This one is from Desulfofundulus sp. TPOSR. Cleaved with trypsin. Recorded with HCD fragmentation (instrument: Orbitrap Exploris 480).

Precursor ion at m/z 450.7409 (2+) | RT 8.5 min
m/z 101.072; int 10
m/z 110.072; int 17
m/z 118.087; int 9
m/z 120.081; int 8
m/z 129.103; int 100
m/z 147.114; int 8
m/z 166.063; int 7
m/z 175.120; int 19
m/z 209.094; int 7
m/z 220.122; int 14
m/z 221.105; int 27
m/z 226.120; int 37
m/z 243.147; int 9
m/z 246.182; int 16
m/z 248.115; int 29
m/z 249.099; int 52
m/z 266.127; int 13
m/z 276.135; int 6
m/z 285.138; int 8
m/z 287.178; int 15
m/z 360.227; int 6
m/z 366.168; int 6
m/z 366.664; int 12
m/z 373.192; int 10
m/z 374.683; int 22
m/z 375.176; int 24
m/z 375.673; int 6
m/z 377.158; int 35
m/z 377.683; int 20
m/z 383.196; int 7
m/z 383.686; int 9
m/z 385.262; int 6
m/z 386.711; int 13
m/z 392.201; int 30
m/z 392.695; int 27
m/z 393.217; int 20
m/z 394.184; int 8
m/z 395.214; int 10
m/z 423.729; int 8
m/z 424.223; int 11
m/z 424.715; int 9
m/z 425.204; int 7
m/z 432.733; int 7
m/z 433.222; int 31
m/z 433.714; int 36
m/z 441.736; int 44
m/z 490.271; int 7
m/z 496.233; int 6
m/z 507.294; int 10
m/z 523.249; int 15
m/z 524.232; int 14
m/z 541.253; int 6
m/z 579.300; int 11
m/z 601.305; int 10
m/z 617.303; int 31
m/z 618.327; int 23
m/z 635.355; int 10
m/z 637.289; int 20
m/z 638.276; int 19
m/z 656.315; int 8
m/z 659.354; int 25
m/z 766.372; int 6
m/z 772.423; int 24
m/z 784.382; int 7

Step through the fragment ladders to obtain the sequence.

Precursor: m/z 450.7409; charge: 2+; neutral mass: 899.467 Da.

Here is the y series, read from the C-terminus and starting from water plus a proton (19.018):
y1 118.087: +99.069 = V
y2 246.182: +128.095 = K
y3 360.227: +114.045 = N
y4 507.294: +147.067 = F
y5 635.355: +128.061 = Q
y6 772.423: +137.068 = H
Last y -> MH+ (whole peptide): 128.05 = Q

We read the b series from the N-terminus, starting from a proton (1.007):
b2 266.127: +265.120 = a gap (could be H + Q, in either order)
b3 394.184: +128.057 = Q
b4 541.253: +147.069 = F
From the last b ion to the whole peptide (MH+ - H2O): 341.21 = an unresolved gap

QHQFNKV matches; calculated mass 899.461 Da.

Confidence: 99%
Ions assigned: {"a1": 101.072, "Imm-H": 110.072, "y1": 118.087, "Imm-F": 120.081, "internal NK": 243.147, "y2": 246.182, "b2-18": 248.115, "b2-17": 249.099, "b2": 266.127, "internal QF": 276.135, "y3": 360.227, "b3-17": 377.158, "b6-18^2": 383.196, "b6-17^2": 383.686, "y6^2": 386.711, "b6^2": 392.201, "b3": 394.184, "p-18^2": 441.736, "y4-17": 490.271, "y4": 507.294, "b4-18": 523.249, "b4-17": 524.232, "b4": 541.253, "y5-17": 618.327, "y5": 635.355, "b5-18": 637.289, "b5-17": 638.276, "b6-17": 766.372, "y6": 772.423}